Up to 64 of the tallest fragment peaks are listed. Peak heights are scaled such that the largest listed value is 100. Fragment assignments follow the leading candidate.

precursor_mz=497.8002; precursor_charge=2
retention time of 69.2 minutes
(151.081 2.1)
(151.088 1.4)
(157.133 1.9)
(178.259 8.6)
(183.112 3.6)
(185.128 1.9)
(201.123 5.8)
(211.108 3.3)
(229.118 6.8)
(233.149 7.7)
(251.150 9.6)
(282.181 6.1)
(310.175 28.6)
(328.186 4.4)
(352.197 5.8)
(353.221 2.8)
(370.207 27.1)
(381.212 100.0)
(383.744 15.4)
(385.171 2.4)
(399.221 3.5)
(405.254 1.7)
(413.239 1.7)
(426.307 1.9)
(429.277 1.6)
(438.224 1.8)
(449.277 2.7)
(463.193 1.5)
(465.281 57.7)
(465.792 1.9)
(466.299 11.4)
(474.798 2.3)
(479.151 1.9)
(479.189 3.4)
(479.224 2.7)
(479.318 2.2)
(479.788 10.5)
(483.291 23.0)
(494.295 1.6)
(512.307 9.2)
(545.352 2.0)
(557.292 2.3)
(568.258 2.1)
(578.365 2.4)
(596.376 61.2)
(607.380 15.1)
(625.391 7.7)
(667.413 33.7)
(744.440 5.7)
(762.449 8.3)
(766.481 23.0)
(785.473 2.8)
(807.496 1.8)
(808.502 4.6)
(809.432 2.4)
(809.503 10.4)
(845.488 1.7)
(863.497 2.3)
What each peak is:
- y2+ +TL, 233.15
- y3+ +H, 370.21
- y4+ +L, 483.29
- y5+ +L, 596.38
- y6+ +A, 667.41
- y7+ +V, 766.48
- y7++, 383.74
- b2+ +EV, 229.12
- b3+ +V, 328.19
- b4+ +A, 399.22
- b5+ +L, 512.31
- b6+ +L, 625.39
- b7+ +H, 762.45
- b8+ +T, 863.50
- y3-H2O+, 352.20
- y4-H2O+, 465.28
- y5-H2O+, 578.37
- b2-H2O+, 211.11
- b3-H2O+, 310.18
- b4-H2O+, 381.21
- b5-H2O+, 494.30
- b6-H2O+, 607.38
- b7-H2O+, 744.44
- b8-H2O+, 845.49
- a2+, 201.12
- internal AL-CO, 157.13
- internal AL, 185.13
- internal LH, 251.15
Match: EVVALLHTL, 99%
Mods: none | Formula: C46H79N11O13 | Monoisotopic mass: 993.5859 Da | Matched intensity: 82% | Cleavages seen: 7 of 8 | Protein match: Putative HERC2-like protein 3 (HERC2P3, Q9BVR0) | Residues: 858-866 | Protein's organism: Homo sapiens | Precursor neutral mass: 993.586 Da | Order not shown by the fragments: E1-V2

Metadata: The analysed material came from Homo sapiens. Sample conditions: material: brain tumor tissue; clinical group: medulloblastoma; extract: HLA class I immunoprecipitation (W6/32). Prep note: protease digestion skipped. MS2 spectra: CID, acquired on Orbitrap Fusion Lumos.